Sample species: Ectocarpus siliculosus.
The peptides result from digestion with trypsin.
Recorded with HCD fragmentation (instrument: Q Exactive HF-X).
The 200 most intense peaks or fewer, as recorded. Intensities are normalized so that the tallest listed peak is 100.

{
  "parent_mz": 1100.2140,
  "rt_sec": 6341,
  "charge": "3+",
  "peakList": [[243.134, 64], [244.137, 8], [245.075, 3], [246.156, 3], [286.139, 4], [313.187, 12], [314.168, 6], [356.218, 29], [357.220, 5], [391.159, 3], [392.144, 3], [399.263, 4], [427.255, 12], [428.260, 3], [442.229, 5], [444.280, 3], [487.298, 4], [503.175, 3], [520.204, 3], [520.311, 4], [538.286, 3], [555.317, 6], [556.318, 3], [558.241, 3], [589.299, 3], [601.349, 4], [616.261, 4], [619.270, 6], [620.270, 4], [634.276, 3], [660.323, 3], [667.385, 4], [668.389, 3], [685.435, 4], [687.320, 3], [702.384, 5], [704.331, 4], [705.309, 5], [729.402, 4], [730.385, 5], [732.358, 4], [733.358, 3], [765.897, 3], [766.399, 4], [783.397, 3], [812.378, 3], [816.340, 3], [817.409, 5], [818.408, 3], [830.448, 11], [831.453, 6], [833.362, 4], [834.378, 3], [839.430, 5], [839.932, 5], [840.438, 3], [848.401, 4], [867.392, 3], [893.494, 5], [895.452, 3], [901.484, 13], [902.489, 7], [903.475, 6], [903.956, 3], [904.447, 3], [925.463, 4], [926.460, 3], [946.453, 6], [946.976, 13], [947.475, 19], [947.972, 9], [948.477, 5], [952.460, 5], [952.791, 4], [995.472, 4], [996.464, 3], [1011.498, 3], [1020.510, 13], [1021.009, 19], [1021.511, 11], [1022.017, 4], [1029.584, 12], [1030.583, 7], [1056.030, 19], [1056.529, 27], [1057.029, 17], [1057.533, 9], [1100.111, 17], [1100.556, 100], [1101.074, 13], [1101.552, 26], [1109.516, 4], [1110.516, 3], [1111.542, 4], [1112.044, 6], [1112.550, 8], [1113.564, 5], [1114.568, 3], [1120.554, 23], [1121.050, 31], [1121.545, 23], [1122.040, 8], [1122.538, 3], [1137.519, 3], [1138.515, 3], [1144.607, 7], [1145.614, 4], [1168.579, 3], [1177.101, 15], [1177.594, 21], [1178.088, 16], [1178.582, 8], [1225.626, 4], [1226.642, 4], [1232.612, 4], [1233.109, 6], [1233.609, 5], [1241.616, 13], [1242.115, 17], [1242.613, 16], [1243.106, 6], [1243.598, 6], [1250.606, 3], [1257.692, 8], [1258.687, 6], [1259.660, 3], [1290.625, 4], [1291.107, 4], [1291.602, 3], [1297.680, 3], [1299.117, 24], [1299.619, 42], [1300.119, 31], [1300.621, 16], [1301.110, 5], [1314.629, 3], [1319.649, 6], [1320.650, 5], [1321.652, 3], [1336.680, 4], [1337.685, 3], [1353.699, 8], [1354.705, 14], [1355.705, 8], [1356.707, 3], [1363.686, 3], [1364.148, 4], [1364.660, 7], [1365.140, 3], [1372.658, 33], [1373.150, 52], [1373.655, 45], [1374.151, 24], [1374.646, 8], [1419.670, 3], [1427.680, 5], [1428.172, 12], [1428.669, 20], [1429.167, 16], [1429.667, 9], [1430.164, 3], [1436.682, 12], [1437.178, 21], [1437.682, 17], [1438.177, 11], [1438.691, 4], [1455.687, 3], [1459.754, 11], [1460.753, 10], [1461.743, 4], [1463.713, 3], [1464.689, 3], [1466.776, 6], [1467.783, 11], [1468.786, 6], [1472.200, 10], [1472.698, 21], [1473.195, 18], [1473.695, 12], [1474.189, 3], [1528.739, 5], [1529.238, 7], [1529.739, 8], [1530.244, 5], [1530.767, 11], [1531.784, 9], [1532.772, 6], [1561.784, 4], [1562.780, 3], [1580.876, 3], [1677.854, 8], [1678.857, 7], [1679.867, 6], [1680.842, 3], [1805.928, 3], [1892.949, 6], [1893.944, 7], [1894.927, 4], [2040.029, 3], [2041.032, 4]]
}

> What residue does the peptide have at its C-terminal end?
Arginine, symbol R.

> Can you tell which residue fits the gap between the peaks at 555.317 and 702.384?
It works out to 147.067, which fits phenylalanine (F) (residue mass 147.068).

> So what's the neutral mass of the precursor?
3297.620 Da, calculated as (m/z − 1.00728) × 3.

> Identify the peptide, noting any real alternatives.
LELAQFDELEAFSQFASDLDKATQNQLAR
Match confidence: 0.99
Other possibilities: none

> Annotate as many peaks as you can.
| m/z | ion |
|---|---|
| 243.134 | b2 |
| 244.137 | b2 isotope |
| 245.075 | int DE |
| 246.156 | y2 |
| 313.187 | int LAQ |
| 356.218 | b3 |
| 357.220 | b3 isotope |
| 391.159 | int QFD |
| 392.144 | int FDE |
| 399.263 | a4 |
| 427.255 | b4 |
| 428.260 | b4 isotope |
| 442.229 | int ELAQ |
| 487.298 | y4 |
| 520.204 | int QFDE |
| 538.286 | b5-NH3 |
| 555.317 | b5 |
| 556.318 | b5 isotope |
| 601.349 | y5 |
| 702.384 | b6 |
| 729.402 | y6 |
| 730.385 | y13 2+ |
| 765.897 | y14 2+ |
| 766.399 | y14 2+ isotope |
| 817.409 | b7 |
| 818.408 | b7 isotope |
| 830.448 | y7 |
| 831.453 | y7 isotope |
| 839.430 | y15 2+ |
| 839.932 | y15 2+ isotope |
| 840.438 | y15 2+ 2nd isotope |
| 901.484 | y8 |
| 902.489 | y8 isotope |
| 946.453 | b8 |
| 946.976 | y17 2+ |
| 947.475 | y17 2+ isotope |
| 947.972 | y17 2+ 2nd isotope |
| 948.477 | y17 2+ 3rd isotope |
| 1011.498 | y18-H2O 2+ |
| 1020.510 | y18 2+ |
| 1021.009 | y18 2+ isotope |
| 1021.511 | y18 2+ 2nd isotope |
| 1022.017 | y18 2+ 3rd isotope |
| 1029.584 | y9 |
| 1030.583 | y9 isotope |
| 1056.030 | y19 2+ |
| 1056.529 | y19 2+ isotope |
| 1057.029 | y19 2+ 2nd isotope |
| 1057.533 | y19 2+ 3rd isotope |
| 1111.542 | y20-H2O 2+ |
| 1112.044 | y20-H2O 2+ isotope |
| 1112.550 | y20-H2O 2+ 2nd isotope |
| 1120.554 | y20 2+ |
| 1121.050 | y20 2+ isotope |
| 1121.545 | y20 2+ 2nd isotope |
| 1122.040 | y20 2+ 3rd isotope |
| 1144.607 | y10 |
| 1145.614 | y10 isotope |
| 1168.579 | y21-NH3 2+ |
| 1177.101 | y21 2+ |
| 1177.594 | y21 2+ isotope |
| 1178.088 | y21 2+ 2nd isotope |
| 1178.582 | y21 2+ 3rd isotope |
| 1232.612 | y22-H2O 2+ |
| 1233.109 | y22-H2O 2+ isotope |
| 1233.609 | y22-H2O 2+ 2nd isotope |
| 1241.616 | y22 2+ |
| 1242.115 | y22 2+ isotope |
| 1242.613 | y22 2+ 2nd isotope |
| 1243.106 | y22 2+ 3rd isotope |
| 1257.692 | y11 |
| 1258.687 | y11 isotope |
| 1290.625 | y23-NH3 2+ |
| 1299.117 | y23 2+ |
| 1299.619 | y23 2+ isotope |
| 1300.119 | y23 2+ 2nd isotope |
| 1300.621 | y23 2+ 3rd isotope |
| 1354.705 | y12-H2O |
| 1355.705 | y12-H2O isotope |
| 1356.707 | y12-H2O 2nd isotope |
| 1364.148 | y24-NH3 2+ |
| 1364.660 | y24-NH3 2+ isotope |
| 1372.658 | y24 2+ |
| 1373.150 | y24 2+ isotope |
| 1373.655 | y24 2+ 2nd isotope |
| 1374.151 | y24 2+ 3rd isotope |
| 1427.680 | y25-H2O 2+ |
| 1428.172 | y25-NH3 2+ |
| 1428.669 | y25-NH3 2+ isotope |
| 1429.167 | y25-NH3 2+ 2nd isotope |
| 1429.667 | y25-NH3 2+ 3rd isotope |
| 1436.682 | y25 2+ |
| 1437.178 | y25 2+ isotope |
| 1437.682 | y25 2+ 2nd isotope |
| 1438.177 | y25 2+ 3rd isotope |
| 1459.754 | y13 |
| 1460.753 | y13 isotope |
| 1463.713 | y26-NH3 2+ |
| 1472.200 | y26 2+ |
| 1472.698 | y26 2+ isotope |
| 1473.195 | y26 2+ 2nd isotope |
| 1473.695 | y26 2+ 3rd isotope |
| 1528.739 | y27 2+ |
| 1529.238 | y27 2+ isotope |
| 1529.739 | y27 2+ 2nd isotope |
| 1530.244 | y27 2+ 3rd isotope |
| 1677.854 | y15 |
| 1678.857 | y15 isotope |
| 1679.867 | y15 2nd isotope |
| 1805.928 | y16 |
| 1892.949 | y17 |
| 1893.944 | y17 isotope |
| 2040.029 | y18 |
| 2041.032 | y18 isotope |
Likely also present: ADVADFILGAISDKDFPYLK (2+, m/z 1099.57): b3 286.139, y4 520.311, b6 619.270, y5 667.385, b7 732.358, y12 1353.699